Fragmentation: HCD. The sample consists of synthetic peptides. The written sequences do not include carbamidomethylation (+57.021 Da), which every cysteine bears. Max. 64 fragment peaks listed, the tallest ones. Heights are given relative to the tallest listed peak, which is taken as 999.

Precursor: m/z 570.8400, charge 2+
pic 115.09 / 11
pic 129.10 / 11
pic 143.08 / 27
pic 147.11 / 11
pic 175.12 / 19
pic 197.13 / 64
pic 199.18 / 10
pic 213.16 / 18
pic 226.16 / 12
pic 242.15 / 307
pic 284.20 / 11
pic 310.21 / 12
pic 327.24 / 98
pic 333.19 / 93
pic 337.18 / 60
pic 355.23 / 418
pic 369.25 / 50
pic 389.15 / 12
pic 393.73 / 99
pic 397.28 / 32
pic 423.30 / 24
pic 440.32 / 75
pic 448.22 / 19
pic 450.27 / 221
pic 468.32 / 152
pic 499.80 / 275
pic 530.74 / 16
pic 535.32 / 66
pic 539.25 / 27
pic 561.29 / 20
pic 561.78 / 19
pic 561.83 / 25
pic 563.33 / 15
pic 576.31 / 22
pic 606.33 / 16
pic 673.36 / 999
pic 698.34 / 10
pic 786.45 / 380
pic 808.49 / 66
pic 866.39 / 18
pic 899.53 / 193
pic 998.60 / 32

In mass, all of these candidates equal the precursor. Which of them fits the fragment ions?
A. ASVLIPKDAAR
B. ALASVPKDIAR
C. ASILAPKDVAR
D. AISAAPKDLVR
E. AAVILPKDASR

E
Compare the matched b and y ions: 3 for A, 2 for B, 2 for C, 2 for D and 18 for E.

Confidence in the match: very strong
Annotation:
- y1, 175.12
- y3, 333.19
- y4, 448.22
- y5, 576.31
- y6, 673.36
- y6²⁺, 337.18
- y7, 786.45
- y7²⁺, 393.73
- y8, 899.53
- y8²⁺, 450.27
- y9, 998.60
- y9²⁺, 499.80
- y10²⁺, 535.32
- b2, 143.08
- b3, 242.15
- b4, 355.23
- b5, 468.32
- b8, 808.49
- a2, 115.09
- a4, 327.24
- a5, 440.32
- precursor-H2O²⁺, 561.83
- VI internal, 213.16
- PK internal, 226.16
- AVI internal, 284.20
- AVIL internal, 397.28
- VILP internal, 423.30